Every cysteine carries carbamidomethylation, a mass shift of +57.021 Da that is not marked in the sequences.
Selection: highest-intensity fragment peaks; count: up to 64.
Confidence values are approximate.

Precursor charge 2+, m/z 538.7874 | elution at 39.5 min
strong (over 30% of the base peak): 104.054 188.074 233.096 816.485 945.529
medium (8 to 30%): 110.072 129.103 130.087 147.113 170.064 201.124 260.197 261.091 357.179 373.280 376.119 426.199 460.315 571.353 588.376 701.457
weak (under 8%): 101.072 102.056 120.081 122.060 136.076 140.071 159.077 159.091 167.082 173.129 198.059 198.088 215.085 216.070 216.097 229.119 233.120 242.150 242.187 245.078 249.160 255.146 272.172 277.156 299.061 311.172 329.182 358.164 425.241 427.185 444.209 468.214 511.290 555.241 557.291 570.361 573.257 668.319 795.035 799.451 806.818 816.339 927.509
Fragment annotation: 147.113 (y1+ +K) | 260.197 (y2+ +L) | 373.280 (y3+ +L) | 460.315 (y4+ +S) | 588.376 (y5+ +Q) | 701.457 (y6+ +L) | 816.485 (y7+ +D) | 945.529 (y8+ +E) | 261.091 (b2+ +ME) | 376.119 (b3+ +D) | 129.103 (y1-H2O+) | 130.087 (y1-NH3+) | 242.187 (y2-H2O+) | 570.361 (y5-H2O+) | 799.451 (y7-NH3+) | 927.509 (y8-H2O+) | 233.096 (a2+) | 173.129 (int. SL-CO) | 198.088 (int. QS-H2O) | 201.124 (int. SL) | 216.097 (int. QS) | 229.119 (int. DL) | 242.150 (int. LQ) | 245.078 (int. ED) | 311.172 (int. LQS-H2O) | 329.182 (int. LQS) | 357.179 (int. DLQ) | 358.164 (int. EDL) | 444.209 (int. DLQS) | 101.072 (imm. Q) | 102.056 (imm. E) | 104.054 (imm. M)
Call: MEDLQSLLK (prob. 0.99)
PTMs: none | Molecular formula: C46H81N11O16S | Precursor error: +1.8 ppm | Share of listed intensity explained: 72% | From protein: Leucine-rich repeat-containing protein DDB_G0290503 isoform X1 (LOC106569441, A0ABM3CUI0) | Neutral mass: 1075.560 Da | Order taken from the database: none

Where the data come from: The sample was sourced from Salmo salar. Proteolytic enzyme: trypsin. Peptides were fragmented with HCD and the spectra were recorded on Q Exactive.